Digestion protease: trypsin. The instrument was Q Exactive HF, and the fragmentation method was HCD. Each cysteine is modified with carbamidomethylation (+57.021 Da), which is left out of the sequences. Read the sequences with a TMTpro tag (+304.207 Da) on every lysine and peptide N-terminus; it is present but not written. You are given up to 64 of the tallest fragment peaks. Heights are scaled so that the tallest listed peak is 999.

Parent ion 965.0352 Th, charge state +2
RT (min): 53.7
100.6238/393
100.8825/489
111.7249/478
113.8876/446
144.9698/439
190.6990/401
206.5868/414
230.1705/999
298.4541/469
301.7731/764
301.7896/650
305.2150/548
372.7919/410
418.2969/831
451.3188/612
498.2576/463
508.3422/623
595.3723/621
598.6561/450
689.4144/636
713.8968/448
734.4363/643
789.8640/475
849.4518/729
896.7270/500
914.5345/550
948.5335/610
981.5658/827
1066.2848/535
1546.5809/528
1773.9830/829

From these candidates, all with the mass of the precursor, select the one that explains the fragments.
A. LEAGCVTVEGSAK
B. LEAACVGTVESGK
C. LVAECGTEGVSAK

Best fit: B

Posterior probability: 99%
Fragment ions:
whole tag 305.2150
b1 418.2969
y1 451.3188
y2 508.3422
y3 595.3723
b4 689.4144
b5 849.4518
y7 981.5658